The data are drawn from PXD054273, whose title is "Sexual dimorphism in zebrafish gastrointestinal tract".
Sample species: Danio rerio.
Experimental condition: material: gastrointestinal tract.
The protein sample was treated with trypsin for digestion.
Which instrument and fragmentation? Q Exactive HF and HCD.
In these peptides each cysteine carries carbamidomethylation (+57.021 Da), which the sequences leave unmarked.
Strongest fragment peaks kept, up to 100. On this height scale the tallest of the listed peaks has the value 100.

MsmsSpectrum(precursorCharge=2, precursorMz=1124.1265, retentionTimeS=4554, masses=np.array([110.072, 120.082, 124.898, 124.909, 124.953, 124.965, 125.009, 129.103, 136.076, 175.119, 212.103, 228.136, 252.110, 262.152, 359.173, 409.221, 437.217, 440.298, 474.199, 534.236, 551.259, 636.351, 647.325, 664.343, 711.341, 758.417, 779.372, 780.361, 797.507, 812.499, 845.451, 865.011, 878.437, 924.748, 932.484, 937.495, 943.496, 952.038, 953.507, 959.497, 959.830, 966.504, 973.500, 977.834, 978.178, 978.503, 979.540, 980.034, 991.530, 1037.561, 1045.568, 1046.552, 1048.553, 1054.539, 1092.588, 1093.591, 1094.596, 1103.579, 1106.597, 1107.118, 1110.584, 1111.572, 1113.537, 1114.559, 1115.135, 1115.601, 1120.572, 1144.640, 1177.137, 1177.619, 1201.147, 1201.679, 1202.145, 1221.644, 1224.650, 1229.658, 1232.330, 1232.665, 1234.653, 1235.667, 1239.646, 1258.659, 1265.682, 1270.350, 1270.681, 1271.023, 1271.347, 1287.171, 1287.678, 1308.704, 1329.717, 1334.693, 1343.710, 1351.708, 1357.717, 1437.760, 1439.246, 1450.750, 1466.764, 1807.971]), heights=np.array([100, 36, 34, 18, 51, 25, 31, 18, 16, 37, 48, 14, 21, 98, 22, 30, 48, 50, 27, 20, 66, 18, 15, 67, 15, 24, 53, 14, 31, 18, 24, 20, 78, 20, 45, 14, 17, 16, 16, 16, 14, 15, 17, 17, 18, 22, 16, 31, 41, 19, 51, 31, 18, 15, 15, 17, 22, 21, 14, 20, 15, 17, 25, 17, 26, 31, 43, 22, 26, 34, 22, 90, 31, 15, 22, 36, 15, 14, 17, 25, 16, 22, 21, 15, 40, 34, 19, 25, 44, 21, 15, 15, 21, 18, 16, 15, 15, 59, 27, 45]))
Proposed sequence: LIGRPFIPPYWSLGFQISR (fairly confident, 90%)
PTMs: none | Elemental formula: C110H163N27O24 | Precursor mass error: +0.9 ppm | Taxon: Danio rerio | Precursor neutral mass: 2246.238 Da | Stretches of unproven order: L1-R4, P5-I7, P8-Y10, W11-I17
Annotated peaks:
120.08	imm. F
136.08	imm. Y
175.12	y1
262.15	y2
440.30	b4
797.51	b7
1093.59	y9
1094.60	y9 isotope
1115.14	precursor-H2O++
1115.60	precursor-NH3++
1450.75	y12
1807.97	y15